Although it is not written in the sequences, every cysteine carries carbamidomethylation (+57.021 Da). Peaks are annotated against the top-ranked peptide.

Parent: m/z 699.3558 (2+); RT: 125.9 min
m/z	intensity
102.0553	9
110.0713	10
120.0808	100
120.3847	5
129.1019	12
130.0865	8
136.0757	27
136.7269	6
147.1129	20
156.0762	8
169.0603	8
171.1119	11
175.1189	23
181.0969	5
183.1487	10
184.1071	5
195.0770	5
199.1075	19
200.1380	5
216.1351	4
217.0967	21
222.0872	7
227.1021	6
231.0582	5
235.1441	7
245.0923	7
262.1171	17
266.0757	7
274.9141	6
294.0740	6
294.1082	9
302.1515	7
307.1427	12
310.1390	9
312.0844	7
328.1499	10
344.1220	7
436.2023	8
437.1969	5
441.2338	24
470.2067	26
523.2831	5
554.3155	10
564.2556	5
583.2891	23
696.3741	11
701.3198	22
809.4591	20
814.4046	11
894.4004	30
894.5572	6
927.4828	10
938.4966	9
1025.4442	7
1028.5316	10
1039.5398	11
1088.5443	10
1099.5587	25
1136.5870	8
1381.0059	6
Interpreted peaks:
* 147.1129 = y1
* 307.1427 = y2
* 470.2067 = y3
* 583.2891 = y4
* 696.3741 = y5
* 809.4591 = y6
* 938.4966 = y7
* 1039.5398 = y8
* 1136.5870 = y9
* 262.1171 = b2
* 129.1019 = y1-18
* 130.0865 = y1-17
* 245.0923 = b2-17
* 310.1390 = PTE-18 internal
* 328.1499 = PTE internal
* 441.2338 = PTEL internal
* 554.3155 = PTELI internal
* 102.0553 = imm(E)
* 120.0808 = imm(F)
* 136.0757 = imm(Y)
Interpretation: FNPTELIIYCK [0.90]
PTMs: only the fixed ones | Calculated mass: 1396.7061 Da | Explained intensity: 50% | Bond coverage: 9 of 10 | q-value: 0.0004 | Source protein: Myotubularin-related protein 10 (Mtmr10, Q7TPM9) | Location: 129-139 | Taxon: Mus musculus | Observed mass: 1396.697 Da

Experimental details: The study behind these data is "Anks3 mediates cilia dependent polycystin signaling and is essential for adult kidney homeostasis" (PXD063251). This sample is of Mus musculus origin. Sample conditions: strain: Pkd1 flox/flox; Pax8rtTA; TetOCre; material: primary kidney cell culture; extract: anti-Anks3 immunoprecipitate, 75 kDa gel band. The protease used was trypsin. The mass spectrometer was Q Exactive Plus.